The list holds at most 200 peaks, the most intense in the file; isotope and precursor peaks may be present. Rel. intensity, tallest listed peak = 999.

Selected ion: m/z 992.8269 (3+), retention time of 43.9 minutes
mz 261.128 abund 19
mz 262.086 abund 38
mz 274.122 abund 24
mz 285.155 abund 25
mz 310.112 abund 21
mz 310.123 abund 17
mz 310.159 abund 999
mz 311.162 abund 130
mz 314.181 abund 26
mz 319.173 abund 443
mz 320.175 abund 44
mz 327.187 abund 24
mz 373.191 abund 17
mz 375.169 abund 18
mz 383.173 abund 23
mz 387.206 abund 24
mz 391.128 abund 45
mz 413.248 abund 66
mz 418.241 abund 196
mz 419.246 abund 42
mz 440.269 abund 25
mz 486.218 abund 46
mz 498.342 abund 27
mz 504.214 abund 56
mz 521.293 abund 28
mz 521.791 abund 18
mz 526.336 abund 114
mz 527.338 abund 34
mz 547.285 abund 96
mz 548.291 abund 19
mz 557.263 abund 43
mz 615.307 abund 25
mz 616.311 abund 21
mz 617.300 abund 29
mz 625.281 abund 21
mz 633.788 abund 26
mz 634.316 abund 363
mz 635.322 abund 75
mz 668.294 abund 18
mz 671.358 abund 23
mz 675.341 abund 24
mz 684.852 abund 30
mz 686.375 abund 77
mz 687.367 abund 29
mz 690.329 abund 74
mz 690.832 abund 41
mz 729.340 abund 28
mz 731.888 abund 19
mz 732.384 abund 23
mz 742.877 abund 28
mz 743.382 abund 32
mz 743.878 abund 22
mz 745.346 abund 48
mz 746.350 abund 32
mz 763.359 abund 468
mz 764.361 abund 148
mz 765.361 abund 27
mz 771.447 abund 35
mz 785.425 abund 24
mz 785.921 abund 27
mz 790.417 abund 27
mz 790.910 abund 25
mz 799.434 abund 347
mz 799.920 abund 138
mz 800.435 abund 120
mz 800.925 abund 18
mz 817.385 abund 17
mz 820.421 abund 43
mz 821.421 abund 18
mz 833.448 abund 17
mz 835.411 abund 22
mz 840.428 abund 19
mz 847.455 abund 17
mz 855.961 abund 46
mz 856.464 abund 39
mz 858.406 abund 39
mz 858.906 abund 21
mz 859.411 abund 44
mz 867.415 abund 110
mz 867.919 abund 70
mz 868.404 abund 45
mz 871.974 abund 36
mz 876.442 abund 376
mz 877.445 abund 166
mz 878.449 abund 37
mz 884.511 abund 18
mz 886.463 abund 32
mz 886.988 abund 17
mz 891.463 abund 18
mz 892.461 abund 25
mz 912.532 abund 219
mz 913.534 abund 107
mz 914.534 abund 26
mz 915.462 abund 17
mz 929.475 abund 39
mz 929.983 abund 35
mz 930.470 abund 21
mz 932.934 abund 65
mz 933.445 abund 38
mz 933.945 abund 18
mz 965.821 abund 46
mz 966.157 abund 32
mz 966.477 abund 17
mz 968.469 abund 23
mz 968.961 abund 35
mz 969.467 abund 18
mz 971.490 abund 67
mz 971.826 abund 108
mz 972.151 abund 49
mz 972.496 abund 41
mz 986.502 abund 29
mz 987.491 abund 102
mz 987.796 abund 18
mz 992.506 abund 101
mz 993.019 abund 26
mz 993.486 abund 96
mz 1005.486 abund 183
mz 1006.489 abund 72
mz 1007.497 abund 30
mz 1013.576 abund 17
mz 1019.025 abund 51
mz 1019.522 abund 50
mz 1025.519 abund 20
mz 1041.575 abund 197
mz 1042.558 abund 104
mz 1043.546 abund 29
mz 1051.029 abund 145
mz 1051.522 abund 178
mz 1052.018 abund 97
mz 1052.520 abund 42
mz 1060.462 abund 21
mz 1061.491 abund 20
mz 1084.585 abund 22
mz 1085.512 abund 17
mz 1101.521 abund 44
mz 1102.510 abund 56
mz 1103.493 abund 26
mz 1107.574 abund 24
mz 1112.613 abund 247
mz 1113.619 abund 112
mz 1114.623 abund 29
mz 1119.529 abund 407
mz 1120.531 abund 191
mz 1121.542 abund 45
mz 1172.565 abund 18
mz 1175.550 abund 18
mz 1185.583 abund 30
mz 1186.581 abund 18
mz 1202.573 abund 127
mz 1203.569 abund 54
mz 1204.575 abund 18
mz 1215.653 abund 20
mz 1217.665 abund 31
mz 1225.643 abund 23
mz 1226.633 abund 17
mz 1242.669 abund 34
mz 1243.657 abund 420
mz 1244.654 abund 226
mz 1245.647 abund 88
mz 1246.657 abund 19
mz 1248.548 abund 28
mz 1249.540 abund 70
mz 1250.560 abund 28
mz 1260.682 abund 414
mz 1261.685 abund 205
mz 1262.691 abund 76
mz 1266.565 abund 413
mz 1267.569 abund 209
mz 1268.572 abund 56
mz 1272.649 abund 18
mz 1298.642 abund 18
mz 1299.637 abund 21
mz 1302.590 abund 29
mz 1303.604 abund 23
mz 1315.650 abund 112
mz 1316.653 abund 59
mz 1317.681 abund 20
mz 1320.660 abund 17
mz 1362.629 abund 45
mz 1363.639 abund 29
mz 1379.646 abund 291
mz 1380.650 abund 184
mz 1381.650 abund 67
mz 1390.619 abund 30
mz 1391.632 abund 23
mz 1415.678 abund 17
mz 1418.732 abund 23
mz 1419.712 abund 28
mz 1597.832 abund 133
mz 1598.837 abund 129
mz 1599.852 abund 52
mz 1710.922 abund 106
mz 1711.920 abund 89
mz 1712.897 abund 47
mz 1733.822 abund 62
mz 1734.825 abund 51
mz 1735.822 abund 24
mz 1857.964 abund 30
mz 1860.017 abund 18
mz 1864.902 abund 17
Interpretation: KGQVLC(cam)IIEAMK(bio)LM(ox)NEIESEVSGR
Probability correct: 0.90
Modifications: carbamidomethylation on C6, biotinylation on K12 and oxidation on M14 | Molecular formula: C125H214N34O41S4 | Calculated mass: 2975.4589 Da | Error: +0.0 ppm | Bond coverage: 18 of 23 | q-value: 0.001
Annotation: 261.13 is int. LM(ox) | 262.09 is int. M(ox)N | 274.12 is int. LC(cam) | 285.16 is int. GQV | 314.18 is b3+ | 319.17 is y3+ | 320.18 is y3+ M+1 | 373.19 is int. VLC(cam) | 375.17 is int. LM(ox)N | 387.21 is int. LC(cam)I | 391.13 is int. M(ox)NE | 413.25 is b4+ | 418.24 is y4+ | 419.25 is y4+ M+1 | 486.22 is int. MK(bio) | 498.34 is a5+ | 504.21 is int. LM(ox)NE | 521.29 is b9++ | 521.79 is b9++ M+1 | 526.34 is b5+ | 527.34 is b5+ M+1 | 547.29 is y5+ | 548.29 is y5+ M+1 | 625.28 is y11-NH3++ | 633.79 is y11++ | 634.32 is y6+ | 635.32 is y6+ M+1 | 686.38 is b6+ | 690.33 is y12++ | 690.83 is y12++ M+1 | 729.34 is int. K(bio)LM(ox)N | 745.35 is y7-H2O+ | 746.35 is y7-H2O+ M+1 | 763.36 is y7+ | 764.36 is y7+ M+1 | 765.36 is y7+ M+2 | 790.42 is b12-H2O++ | 835.41 is y13-CH4SO++ | 847.46 is b13-NH3++ | 855.96 is b13++ | 856.46 is b13++ M+1 | 858.41 is y13-H2O++ | 858.91 is y13-H2O++ M+1 | 859.41 is y8-NH3+ | 867.42 is y13++ | 867.92 is y13++ M+1 | 876.44 is y8+ | 877.45 is y8+ M+1 | 878.45 is y8+ M+2 | 912.53 is b8+ | 913.53 is b8+ M+1 | 914.53 is b8+ M+2 | 929.48 is b14++ | 929.98 is b14++ M+1 | 932.93 is y14++ | 971.49 is precursor-CH4SO+++ | 971.83 is precursor-CH4SO+++ M+1 | 986.50 is b15++ | 1005.49 is y9+ | 1006.49 is y9+ M+1 | 1007.50 is y9+ M+2 | 1041.58 is b9+ | 1051.03 is b16++ | 1051.52 is b16++ M+1 | 1052.02 is b16++ M+2 | 1052.52 is b16++ M+3 | 1101.52 is y10-H2O+ | 1102.51 is y10-NH3+ | 1107.57 is b17++ | 1112.61 is b10+ | 1113.62 is b10+ M+1 | 1114.62 is b10+ M+2 | 1119.53 is y10+ | 1120.53 is y10+ M+1 | 1121.54 is y10+ M+2 | 1202.57 is y11-CH4SO+ | 1203.57 is y11-CH4SO+ M+1 | 1204.58 is y11-CH4SO+ M+2 | 1215.65 is a11+ | 1225.64 is b11-H2O+ | 1243.66 is b11+ | 1244.65 is b11+ M+1 | 1245.65 is b11+ M+2 | 1246.66 is b11+ M+3 | 1248.55 is y11-H2O+ | 1249.54 is y11-NH3+ | 1266.57 is y11+ | 1267.57 is y11+ M+1 | 1268.57 is y11+ M+2 | 1315.65 is y12-CH4SO+ | 1316.65 is y12-CH4SO+ M+1 | 1320.66 is b21-H2O++ | 1362.63 is y12-NH3+ | 1363.64 is y12-NH3+ M+1 | 1379.65 is y12+ | 1380.65 is y12+ M+1 | 1381.65 is y12+ M+2 | 1415.68 is y23-H2O++ | 1597.83 is b12+ | 1598.84 is b12+ M+1 | 1599.85 is b12+ M+2 | 1710.92 is b13+ | 1711.92 is b13+ M+1 | 1733.82 is y13+ | 1734.83 is y13+ M+1 | 1735.82 is y13+ M+2 | 1857.96 is b14+

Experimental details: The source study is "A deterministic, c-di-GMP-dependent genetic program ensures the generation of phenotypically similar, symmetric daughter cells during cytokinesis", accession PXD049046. The sample comes from Myxococcus xanthus. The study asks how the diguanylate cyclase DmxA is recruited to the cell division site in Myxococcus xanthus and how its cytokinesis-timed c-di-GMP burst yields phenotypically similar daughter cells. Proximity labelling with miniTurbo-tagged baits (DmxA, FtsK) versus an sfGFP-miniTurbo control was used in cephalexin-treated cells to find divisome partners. Experimental condition: material: cells; treatment: biotin 100 µM and cephalexin 35 µg/ml; time: 4 h; medium: 1% CTT liquid medium; extract: streptavidin enrichment of biotinylated proteins, on-bead tryptic digest. The enzyme used for digestion was trypsin. MS/MS on Orbitrap Exploris 480, fragmentation by HCD.